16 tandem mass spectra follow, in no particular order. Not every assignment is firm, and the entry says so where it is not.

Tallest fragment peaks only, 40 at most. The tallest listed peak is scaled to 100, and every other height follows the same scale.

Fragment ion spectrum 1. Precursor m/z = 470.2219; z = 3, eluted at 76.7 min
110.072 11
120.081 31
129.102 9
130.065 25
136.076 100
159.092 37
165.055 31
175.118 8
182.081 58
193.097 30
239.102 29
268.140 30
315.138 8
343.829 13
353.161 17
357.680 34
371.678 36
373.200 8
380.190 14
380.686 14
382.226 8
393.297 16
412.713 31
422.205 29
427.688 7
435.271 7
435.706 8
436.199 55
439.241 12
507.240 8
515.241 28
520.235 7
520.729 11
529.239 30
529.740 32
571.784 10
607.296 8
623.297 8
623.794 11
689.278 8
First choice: unassigned

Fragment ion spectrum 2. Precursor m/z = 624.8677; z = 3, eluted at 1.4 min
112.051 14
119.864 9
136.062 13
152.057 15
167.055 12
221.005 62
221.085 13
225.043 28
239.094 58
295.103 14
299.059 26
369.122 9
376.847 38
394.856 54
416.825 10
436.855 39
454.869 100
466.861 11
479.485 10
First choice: unknown

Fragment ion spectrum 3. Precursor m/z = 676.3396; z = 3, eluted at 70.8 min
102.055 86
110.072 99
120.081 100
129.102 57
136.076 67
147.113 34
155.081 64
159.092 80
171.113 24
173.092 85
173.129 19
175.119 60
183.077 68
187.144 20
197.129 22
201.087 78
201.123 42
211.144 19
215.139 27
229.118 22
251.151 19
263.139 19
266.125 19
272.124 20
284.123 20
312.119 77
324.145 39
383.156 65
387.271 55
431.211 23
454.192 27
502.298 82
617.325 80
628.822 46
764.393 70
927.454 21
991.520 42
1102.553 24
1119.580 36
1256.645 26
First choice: AEEAIEKLKEDNPYYSK
Estimated confidence: unlikely
Could also be: EAEAALWHQNLFNDLVR picked at isotope +1 (unlikely)
More than one sequence is compatible with the scan.
Fragment matches (first sequence):
102.055 86 Imm-E
110.072 99 unassigned
120.081 100 unassigned
129.102 57 y1-18
136.076 67 Imm-Y
147.113 34 y1
155.081 64 unassigned
159.092 80 unassigned
171.113 24 unassigned
173.092 85 a2
173.129 19 unassigned
175.119 60 unassigned
183.077 68 b2-18
187.144 20 unassigned
197.129 22 unassigned
201.087 78 b2
201.123 42 unassigned
211.144 19 unassigned
215.139 27 unassigned
229.118 22 unassigned
251.151 19 unassigned
263.139 19 unassigned
266.125 19 unassigned
272.124 20 y4-17^2
284.123 20 unassigned
312.119 77 b3-18
324.145 39 unassigned
383.156 65 b4-18
387.271 55 unassigned
431.211 23 unassigned
454.192 27 unassigned
502.298 82 unassigned
617.325 80 unassigned
628.822 46 b11^2
764.393 70 unassigned
927.454 21 unassigned
991.520 42 unassigned
1102.553 24 unassigned
1119.580 36 unassigned
1256.645 26 b11

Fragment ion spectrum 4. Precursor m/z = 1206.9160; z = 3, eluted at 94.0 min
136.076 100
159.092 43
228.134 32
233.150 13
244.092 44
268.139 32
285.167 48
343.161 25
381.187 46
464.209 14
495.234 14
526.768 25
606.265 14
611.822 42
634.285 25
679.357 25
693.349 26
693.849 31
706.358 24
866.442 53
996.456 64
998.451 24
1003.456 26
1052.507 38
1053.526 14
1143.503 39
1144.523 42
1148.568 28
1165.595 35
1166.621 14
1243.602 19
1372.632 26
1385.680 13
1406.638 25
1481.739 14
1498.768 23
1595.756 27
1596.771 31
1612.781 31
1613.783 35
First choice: none found

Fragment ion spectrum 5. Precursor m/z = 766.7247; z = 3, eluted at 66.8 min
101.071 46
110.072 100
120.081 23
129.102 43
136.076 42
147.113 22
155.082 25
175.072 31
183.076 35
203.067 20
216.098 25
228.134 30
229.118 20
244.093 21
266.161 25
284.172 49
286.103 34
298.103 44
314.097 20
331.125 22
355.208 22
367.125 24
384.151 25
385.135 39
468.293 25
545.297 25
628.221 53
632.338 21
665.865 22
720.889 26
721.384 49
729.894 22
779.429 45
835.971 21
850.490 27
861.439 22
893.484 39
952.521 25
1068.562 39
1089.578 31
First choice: unidentified

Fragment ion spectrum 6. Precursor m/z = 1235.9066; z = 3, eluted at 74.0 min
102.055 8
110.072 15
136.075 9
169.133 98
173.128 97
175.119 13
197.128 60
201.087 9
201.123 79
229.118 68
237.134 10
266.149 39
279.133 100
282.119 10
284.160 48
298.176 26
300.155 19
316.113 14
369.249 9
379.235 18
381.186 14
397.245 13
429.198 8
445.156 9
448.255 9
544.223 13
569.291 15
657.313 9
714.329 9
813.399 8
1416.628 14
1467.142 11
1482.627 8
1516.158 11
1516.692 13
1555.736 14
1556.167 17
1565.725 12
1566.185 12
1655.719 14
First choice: none found

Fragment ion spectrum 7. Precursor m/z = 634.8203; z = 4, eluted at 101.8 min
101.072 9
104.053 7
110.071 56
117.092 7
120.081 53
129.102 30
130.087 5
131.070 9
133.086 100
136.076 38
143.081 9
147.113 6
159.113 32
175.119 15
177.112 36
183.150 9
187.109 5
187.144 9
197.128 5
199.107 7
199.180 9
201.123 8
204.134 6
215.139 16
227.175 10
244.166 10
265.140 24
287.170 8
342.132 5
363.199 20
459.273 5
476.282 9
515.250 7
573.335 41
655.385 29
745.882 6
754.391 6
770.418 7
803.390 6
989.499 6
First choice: KDKFPNYLHHVQPEDDPLSTR
Estimated confidence: probable
Mods: none
Backbone bonds with an ion: 6 of 20
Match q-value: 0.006
Protein's organism: Drosophila melanogaster
Fragment matches:
101.072 9 Imm-Q
104.053 7 unassigned
110.071 56 Imm-H
117.092 7 unassigned
120.081 53 Imm-F
129.102 30 unassigned
130.087 5 unassigned
131.070 9 unassigned
133.086 100 unassigned
136.076 38 Imm-Y
143.081 9 unassigned
147.113 6 unassigned
159.113 32 unassigned
175.119 15 y1
177.112 36 unassigned
183.150 9 unassigned
187.109 5 unassigned
187.144 9 unassigned
197.128 5 unassigned
199.107 7 unassigned
199.180 9 unassigned
201.123 8 unassigned
204.134 6 unassigned
215.139 16 unassigned
227.175 10 unassigned
244.166 10 unassigned
265.140 24 unassigned
287.170 8 y5^2
342.132 5 int PED
363.199 20 y3
459.273 5 unassigned
476.282 9 y4
515.250 7 y9^2
573.335 41 y5
655.385 29 unassigned
745.882 6 b12-17^2
754.391 6 b12^2
770.418 7 unassigned
803.390 6 y7
989.499 6 b8-17

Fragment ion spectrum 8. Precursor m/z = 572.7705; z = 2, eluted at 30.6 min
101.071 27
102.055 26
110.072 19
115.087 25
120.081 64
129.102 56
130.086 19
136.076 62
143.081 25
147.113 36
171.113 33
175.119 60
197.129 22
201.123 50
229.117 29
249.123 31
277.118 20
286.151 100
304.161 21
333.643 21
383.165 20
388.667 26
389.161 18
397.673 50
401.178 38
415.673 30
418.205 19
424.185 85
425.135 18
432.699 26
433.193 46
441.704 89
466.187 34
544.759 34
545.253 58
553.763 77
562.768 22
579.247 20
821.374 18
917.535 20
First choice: unknown

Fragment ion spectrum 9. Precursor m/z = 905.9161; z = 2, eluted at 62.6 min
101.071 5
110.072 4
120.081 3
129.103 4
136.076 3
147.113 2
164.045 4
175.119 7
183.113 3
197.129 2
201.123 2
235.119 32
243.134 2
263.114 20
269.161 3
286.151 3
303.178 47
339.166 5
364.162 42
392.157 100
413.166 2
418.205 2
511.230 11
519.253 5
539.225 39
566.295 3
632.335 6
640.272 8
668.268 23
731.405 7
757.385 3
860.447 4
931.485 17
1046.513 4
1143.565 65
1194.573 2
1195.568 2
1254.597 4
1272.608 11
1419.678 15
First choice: unidentified

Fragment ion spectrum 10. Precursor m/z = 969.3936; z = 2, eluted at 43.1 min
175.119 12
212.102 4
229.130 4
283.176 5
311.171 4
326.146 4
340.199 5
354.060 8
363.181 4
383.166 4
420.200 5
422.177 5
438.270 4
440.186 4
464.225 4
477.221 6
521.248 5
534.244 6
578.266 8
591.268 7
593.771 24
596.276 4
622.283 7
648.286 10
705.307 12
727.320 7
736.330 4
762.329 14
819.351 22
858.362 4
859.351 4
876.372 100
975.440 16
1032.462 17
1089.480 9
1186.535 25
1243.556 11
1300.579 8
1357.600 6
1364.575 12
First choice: unidentified

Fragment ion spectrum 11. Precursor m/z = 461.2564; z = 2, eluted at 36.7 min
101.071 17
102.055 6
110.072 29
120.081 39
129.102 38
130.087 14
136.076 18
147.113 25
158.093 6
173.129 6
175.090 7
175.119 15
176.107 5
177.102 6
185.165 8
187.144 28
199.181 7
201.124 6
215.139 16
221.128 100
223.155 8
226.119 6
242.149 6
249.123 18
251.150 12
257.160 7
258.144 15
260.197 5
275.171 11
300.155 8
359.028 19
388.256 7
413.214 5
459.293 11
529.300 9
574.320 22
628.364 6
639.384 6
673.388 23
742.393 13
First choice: TFAENVIK
Estimated confidence: possible
Fragment matches:
101.071 17 unassigned
102.055 6 Imm-E
110.072 29 unassigned
120.081 39 Imm-F
129.102 38 y1-18
130.087 14 y1-17
136.076 18 unassigned
147.113 25 y1
158.093 6 unassigned
173.129 6 unassigned
175.090 7 unassigned
175.119 15 unassigned
176.107 5 unassigned
177.102 6 unassigned
185.165 8 unassigned
187.144 28 unassigned
199.181 7 unassigned
201.124 6 unassigned
215.139 16 unassigned
221.128 100 a2
223.155 8 unassigned
226.119 6 unassigned
242.149 6 unassigned
249.123 18 b2
251.150 12 unassigned
257.160 7 unassigned
258.144 15 unassigned
260.197 5 y2
275.171 11 unassigned
300.155 8 unassigned
359.028 19 unassigned
388.256 7 unassigned
413.214 5 unassigned
459.293 11 unassigned
529.300 9 unassigned
574.320 22 unassigned
628.364 6 unassigned
639.384 6 unassigned
673.388 23 y6
742.393 13 unassigned

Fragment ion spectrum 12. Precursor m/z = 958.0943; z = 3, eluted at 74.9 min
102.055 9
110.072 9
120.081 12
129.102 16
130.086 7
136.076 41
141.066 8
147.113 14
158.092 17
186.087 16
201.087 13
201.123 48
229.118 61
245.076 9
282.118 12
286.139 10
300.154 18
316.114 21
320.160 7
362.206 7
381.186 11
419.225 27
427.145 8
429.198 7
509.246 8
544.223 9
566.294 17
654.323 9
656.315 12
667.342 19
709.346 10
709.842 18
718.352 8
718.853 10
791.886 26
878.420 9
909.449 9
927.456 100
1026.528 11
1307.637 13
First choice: unassigned

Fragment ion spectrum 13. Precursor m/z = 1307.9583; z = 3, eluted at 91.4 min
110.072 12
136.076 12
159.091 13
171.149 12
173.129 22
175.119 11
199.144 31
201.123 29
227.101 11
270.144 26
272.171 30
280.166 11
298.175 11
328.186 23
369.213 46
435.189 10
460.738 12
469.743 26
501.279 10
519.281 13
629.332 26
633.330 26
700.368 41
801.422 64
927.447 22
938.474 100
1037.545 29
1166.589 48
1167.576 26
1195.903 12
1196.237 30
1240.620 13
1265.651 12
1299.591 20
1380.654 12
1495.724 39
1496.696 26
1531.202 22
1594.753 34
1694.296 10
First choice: unknown

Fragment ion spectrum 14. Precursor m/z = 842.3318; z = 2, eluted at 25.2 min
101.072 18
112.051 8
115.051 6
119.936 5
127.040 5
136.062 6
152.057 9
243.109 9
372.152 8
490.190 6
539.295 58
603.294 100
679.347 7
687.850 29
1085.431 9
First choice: GGQEYSNDDDPPM[+15.9949]SR
Estimated confidence: likely
Fragment matches:
101.072 18 Imm-Q
112.051 8 unassigned
115.051 6 b2
119.936 5 unassigned
127.040 5 unassigned
136.062 6 unassigned
152.057 9 unassigned
243.109 9 b3
372.152 8 b4
490.190 6 unassigned
539.295 58 y5-64
603.294 100 y5
679.347 7 unassigned
687.850 29 unassigned
1085.431 9 unassigned

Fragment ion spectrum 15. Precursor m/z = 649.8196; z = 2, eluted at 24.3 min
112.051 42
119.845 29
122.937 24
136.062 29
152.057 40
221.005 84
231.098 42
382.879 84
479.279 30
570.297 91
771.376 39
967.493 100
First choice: TETPVSNPPSNR
Estimated confidence: probable
Mods: none
Backbone bonds with an ion: 4 of 11
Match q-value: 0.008
Protein's organism: Drosophila melanogaster
Fragment matches:
112.051 42 unassigned
119.845 29 unassigned
122.937 24 unassigned
136.062 29 unassigned
152.057 40 unassigned
221.005 84 unassigned
231.098 42 b2
382.879 84 unassigned
479.279 30 unassigned
570.297 91 y5
771.376 39 y7
967.493 100 y9

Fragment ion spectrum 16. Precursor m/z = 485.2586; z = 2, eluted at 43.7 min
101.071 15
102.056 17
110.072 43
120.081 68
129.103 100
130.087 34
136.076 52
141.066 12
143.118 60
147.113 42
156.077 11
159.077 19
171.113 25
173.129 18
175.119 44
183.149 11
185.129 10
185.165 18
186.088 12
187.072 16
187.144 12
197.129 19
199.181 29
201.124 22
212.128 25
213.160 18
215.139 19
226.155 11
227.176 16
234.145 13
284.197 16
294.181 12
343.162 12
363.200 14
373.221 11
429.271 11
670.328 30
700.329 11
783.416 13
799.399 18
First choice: AVVENYFK
Estimated confidence: possible
Fragment matches:
101.071 15 unassigned
102.056 17 Imm-E
110.072 43 unassigned
120.081 68 Imm-F
129.103 100 y1-18
130.087 34 y1-17
136.076 52 Imm-Y
141.066 12 unassigned
143.118 60 a2
147.113 42 y1
156.077 11 unassigned
159.077 19 unassigned
171.113 25 b2
173.129 18 unassigned
175.119 44 unassigned
183.149 11 unassigned
185.129 10 unassigned
185.165 18 unassigned
186.088 12 unassigned
187.072 16 unassigned
187.144 12 unassigned
197.129 19 unassigned
199.181 29 unassigned
201.124 22 unassigned
212.128 25 unassigned
213.160 18 unassigned
215.139 19 unassigned
226.155 11 unassigned
227.176 16 unassigned
234.145 13 unassigned
284.197 16 unassigned
294.181 12 y2
343.162 12 int VEN
363.200 14 unassigned
373.221 11 unassigned
429.271 11 unassigned
670.328 30 unassigned
700.329 11 y5
783.416 13 unassigned
799.399 18 y6

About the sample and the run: The sample derives from Drosophila melanogaster. Proteins were proteolysed with trypsin. Peptides were fragmented with HCD and the spectra were recorded on Q Exactive.